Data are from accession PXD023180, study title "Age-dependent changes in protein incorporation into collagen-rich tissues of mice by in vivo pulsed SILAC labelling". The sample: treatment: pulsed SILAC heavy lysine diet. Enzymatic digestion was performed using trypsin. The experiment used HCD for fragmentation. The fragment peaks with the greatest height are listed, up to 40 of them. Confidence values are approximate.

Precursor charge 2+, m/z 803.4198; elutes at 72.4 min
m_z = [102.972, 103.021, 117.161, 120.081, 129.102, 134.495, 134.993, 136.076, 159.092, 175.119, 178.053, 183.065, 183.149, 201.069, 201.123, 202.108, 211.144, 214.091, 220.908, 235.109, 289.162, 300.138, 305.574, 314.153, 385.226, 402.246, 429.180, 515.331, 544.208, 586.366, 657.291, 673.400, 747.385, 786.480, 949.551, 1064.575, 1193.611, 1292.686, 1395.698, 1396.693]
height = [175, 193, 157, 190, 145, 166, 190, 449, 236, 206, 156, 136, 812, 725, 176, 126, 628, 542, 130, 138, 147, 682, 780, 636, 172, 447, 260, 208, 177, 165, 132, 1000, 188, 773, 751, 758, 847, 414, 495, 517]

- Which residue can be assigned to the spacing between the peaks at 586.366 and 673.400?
  The gap comes to 87.034. The residue that fits is serine (S), residue mass 87.032.

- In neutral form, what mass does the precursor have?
  A neutral mass of 1604.825 Da follows from (m/z − 1.00728) × 2.

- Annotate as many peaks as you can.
  136.076	imm(Y)
175.119	y1
183.149	a2
201.069	internal-PC
201.123	internal-LS
211.144	b2
289.162	y2
300.138	internal-PCV
314.153	b3
402.246	y3
429.180	internal-PCVE
515.331	y4
544.208	internal-PCVED
586.366	y5
657.291	b6
673.400	y6
786.480	y7
949.551	y8
1064.575	y9
1193.611	y10
1292.686	y11
1395.698	y12
1396.693	y12 13C

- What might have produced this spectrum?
  LPCVEDYLSAILNR
Confidence: high, 99%

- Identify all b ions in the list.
  b2, b3 and b6.

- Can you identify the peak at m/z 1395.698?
  The peak at m/z 1395.698 is assigned to y12, which represents the last 12 residues (CVEDYLSAILNR), charge 1+.

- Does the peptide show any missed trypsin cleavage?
  No missed cleavages.